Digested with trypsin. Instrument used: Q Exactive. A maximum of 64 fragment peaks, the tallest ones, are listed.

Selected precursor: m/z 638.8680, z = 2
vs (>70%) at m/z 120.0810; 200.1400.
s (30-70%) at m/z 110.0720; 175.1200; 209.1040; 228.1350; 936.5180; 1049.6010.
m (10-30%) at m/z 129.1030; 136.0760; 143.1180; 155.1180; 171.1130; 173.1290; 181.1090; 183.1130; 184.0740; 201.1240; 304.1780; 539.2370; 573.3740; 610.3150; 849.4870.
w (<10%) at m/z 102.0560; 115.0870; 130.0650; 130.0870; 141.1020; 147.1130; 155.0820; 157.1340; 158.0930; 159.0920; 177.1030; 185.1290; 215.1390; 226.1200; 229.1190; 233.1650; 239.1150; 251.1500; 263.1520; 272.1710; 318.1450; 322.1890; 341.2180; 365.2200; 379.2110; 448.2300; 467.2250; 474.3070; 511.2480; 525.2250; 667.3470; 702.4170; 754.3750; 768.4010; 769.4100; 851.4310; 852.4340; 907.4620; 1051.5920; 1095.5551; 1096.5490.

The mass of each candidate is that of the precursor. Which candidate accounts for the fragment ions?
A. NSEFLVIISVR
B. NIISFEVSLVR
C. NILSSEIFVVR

B fits best.

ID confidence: 99%
Peak assignments: 102.0560: immonium E | 120.0810: immonium F | 158.0930: y1-NH3 | 173.1290: int. IS-CO | 175.1200: y1 | 183.1130: int. IS-H2O | 200.1400: a2 | 201.1240: int. IS | 228.1350: b2 | 229.1190: int. EV | 341.2180: b3 | 474.3070: y4 | 573.3740: y5 | 702.4170: y6 | 849.4870: y7 | 936.5180: y8 | 1049.6010: y9